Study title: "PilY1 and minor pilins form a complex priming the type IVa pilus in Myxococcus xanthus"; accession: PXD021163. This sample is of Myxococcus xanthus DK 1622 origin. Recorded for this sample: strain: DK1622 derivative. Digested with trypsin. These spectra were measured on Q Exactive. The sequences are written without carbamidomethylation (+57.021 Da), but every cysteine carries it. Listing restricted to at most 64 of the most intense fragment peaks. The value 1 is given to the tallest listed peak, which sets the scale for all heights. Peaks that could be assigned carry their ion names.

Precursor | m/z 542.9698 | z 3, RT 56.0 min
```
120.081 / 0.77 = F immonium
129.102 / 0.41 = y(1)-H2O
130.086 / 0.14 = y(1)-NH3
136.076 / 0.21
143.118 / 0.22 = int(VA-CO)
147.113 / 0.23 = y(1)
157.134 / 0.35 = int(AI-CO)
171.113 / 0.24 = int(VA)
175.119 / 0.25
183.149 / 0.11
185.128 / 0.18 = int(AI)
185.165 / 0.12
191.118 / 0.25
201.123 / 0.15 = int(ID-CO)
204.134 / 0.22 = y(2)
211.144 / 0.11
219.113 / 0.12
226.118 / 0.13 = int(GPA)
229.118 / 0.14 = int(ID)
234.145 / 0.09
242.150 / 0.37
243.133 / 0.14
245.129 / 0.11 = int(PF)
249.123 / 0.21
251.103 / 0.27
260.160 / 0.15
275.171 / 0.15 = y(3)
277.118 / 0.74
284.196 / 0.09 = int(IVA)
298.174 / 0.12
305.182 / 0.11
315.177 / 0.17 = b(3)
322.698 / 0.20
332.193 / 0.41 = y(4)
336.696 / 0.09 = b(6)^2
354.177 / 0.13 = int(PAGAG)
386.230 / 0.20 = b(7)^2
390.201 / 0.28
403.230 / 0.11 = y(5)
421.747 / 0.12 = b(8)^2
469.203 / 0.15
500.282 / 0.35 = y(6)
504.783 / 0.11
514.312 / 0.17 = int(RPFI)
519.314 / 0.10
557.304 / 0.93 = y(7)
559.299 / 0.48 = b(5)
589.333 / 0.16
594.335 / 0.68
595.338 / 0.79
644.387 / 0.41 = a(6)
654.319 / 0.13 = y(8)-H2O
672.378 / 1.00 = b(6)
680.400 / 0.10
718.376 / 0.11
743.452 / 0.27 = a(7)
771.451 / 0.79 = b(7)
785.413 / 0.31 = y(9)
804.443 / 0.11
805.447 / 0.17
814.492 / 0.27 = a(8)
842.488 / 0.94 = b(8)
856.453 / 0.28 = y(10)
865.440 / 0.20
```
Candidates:
1. SARPFIVAIDGPAGAGK | 99%
Mass error: -0.8 ppm; Explained intensity: 63%; Bond coverage: 12 of 16; Taxon: Myxococcus xanthus; Measured neutral mass: 1625.888 Da